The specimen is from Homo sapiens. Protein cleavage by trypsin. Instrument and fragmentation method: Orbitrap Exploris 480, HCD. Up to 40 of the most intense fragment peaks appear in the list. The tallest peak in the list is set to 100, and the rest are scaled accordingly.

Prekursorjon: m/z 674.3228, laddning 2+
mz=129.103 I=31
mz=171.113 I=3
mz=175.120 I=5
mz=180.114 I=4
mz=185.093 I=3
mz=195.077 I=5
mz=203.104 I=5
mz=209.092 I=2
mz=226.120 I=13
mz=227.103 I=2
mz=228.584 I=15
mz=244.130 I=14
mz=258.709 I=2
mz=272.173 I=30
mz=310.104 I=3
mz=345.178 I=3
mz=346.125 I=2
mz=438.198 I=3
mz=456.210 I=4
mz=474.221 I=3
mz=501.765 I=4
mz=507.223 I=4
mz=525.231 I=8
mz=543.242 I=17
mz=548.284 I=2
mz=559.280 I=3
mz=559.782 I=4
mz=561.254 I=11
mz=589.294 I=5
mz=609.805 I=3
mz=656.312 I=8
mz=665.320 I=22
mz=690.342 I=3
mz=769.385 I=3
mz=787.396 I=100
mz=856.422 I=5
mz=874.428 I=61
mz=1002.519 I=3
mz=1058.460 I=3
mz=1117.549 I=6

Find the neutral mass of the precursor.
The value is 1346.631 Da, the product of (m/z − 1.00728) and 2.

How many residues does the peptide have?
Residues: 12.

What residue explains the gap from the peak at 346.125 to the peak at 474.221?
The distance between the peaks is 128.096, which fits the residue mass of lysine (K), 128.095.

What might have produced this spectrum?
ETDKSPTSTEPR, 0.99

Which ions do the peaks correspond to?
175.120 [y1]; 185.093 [int(SP)]; 203.104 [a2]; 209.092 [int(EP-H2O)]; 227.103 [int(EP)]; 244.130 [int(DK)]; 272.173 [y2]; 345.178 [int(TDK)]; 346.125 [b3]; 456.210 [b4-H2O]; 474.221 [b4]; 501.765 [y9^2]; 543.242 [b5-H2O]; 559.280 [y10^2]; 559.782 [y10^2 isotope]; 561.254 [b5]; 589.294 [y5]; 609.805 [y11^2]; 665.320 [parent-H2O^2]; 690.342 [y6]; 769.385 [y7-H2O]; 787.396 [y7]; 856.422 [y8-H2O]; 874.428 [y8]; 1002.519 [y9]; 1058.460 [b10-H2O]; 1117.549 [y10]

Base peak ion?
The identity of the m/z 787.396 peak is y7: the last 7 residues (PTSTEPR), charge 1+.

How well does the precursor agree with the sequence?
The expected m/z is 674.3230, making the error -0.3 ppm.